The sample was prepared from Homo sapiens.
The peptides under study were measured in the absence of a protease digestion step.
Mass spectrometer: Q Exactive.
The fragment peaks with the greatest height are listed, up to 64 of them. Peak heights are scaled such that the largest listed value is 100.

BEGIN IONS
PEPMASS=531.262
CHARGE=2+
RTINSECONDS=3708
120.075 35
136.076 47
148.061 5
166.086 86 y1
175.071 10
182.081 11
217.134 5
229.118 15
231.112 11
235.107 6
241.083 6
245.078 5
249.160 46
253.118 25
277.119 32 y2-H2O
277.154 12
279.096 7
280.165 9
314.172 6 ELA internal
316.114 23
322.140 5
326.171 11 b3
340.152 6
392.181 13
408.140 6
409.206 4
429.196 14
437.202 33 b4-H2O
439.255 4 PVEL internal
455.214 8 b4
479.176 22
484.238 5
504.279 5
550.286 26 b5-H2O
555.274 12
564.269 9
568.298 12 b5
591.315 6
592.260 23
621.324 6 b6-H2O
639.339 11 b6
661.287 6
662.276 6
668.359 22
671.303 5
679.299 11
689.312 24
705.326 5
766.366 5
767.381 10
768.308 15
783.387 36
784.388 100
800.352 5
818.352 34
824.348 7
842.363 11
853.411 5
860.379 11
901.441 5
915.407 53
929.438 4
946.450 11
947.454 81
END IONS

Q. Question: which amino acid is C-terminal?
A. F = phenylalanine.

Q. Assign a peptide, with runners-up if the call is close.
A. EPVELAQEF
Certainty: 99%

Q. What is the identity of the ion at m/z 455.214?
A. Peak at m/z 455.214, assigned b4: the first 4 residues (EPVE), charge 1+.

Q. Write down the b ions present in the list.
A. b3, b4, b5 and b6.